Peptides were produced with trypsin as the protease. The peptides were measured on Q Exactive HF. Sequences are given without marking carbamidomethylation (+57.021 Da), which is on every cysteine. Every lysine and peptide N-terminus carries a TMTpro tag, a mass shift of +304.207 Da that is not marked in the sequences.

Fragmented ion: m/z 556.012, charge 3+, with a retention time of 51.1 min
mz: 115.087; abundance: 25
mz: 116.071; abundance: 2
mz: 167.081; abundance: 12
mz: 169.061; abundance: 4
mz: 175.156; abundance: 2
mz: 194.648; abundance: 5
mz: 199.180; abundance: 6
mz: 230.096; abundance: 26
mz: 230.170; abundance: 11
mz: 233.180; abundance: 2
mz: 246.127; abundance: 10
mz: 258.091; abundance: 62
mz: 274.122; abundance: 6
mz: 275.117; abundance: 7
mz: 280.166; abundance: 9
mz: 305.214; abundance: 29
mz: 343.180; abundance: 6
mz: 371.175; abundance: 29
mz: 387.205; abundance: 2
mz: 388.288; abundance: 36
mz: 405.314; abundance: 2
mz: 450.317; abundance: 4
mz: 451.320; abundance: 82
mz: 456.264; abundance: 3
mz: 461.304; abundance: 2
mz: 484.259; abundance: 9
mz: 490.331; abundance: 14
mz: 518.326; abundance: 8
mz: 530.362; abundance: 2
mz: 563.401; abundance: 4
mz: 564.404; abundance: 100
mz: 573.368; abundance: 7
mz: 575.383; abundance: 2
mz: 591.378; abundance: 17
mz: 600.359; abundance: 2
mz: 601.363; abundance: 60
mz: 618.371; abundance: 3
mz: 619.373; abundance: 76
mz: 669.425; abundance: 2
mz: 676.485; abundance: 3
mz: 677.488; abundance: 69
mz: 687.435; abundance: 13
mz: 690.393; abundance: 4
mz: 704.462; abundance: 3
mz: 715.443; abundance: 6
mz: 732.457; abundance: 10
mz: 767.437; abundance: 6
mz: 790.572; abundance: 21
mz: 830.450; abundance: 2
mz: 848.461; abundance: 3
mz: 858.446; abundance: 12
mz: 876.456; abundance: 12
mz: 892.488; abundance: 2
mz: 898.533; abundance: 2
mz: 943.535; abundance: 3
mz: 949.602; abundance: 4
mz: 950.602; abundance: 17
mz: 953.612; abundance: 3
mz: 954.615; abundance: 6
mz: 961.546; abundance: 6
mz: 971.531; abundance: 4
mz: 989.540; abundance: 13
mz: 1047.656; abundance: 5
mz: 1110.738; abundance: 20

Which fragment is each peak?
451.320 = y1+, 564.404 = y2+, 677.488 = y3+, 790.572 = y4+, 876.456 = b5+, 989.540 = b6+, 858.446 = b5-H2O+, 971.531 = b6-H2O+, 848.461 = a5+, 961.546 = a6+, 305.214 = intact tag

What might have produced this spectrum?
LCSPNLLIK
Assignment confidence: 95%
Next best: none close

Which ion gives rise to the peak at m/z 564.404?
The peak at m/z 564.404 is assigned to y2+, which represents the last 2 residues (IK), charge 1+.